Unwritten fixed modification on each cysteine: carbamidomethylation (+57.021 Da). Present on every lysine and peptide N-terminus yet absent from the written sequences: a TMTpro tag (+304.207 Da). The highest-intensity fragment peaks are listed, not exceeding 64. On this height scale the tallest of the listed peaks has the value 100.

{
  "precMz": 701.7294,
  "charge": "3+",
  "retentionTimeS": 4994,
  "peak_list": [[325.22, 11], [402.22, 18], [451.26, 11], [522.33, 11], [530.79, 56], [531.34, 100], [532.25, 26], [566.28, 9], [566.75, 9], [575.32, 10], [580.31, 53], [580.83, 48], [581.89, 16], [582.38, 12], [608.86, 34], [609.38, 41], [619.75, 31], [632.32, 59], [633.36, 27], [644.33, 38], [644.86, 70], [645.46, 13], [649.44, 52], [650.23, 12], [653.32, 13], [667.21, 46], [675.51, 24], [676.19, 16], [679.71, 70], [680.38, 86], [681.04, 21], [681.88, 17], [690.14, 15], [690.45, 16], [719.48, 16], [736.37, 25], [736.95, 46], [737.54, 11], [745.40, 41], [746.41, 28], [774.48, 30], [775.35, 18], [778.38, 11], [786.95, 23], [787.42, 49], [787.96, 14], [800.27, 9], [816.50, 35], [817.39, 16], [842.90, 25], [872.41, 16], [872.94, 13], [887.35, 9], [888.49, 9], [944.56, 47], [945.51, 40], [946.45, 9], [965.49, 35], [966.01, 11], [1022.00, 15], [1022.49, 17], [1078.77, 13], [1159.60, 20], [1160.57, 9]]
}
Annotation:
531.34	y4
680.38	b12^2+
644.86	b11^2+
632.32	y5
580.31	b9^2+
787.42	b14^2+
944.56	y9
745.40	y6
965.49	b17^2+
816.50	y7
608.86	b10^2+
774.48	b5
633.36	y5 iso1
532.25	y4 iso1
736.37	b13^2+
675.51	b4
1159.60	b9
402.22	y3
775.35	b5 iso1
817.39	y7 iso1
522.33	y10^2+
1160.57	b9 iso1
Putative peptide: IEAGVTQGVGAALTENLR
How sure: 99%
Lower-ranked matches: none
Modified residues: only the fixed ones
Calculated mass: 2102.1656 Da
Mass error: +0.4 ppm
Explained intensity: 48%
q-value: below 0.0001
Source protein: Xanthine dehydrogenase, molybdenum binding subunit (KY5_3098c, A0A291Q9C1)
Organism: Streptomyces formicae
Neutral mass: 2102.166 Da

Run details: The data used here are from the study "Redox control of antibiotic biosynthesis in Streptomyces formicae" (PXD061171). The sample was taken from Streptomyces formicae. The sample: material: whole-cell biomass; medium: SFM agar; time: 5 days growth. Cleavage enzyme: trypsin. Fragment spectra were generated by CID and measured on Orbitrap Eclipse. Fragment tolerance: 0.5 m/z.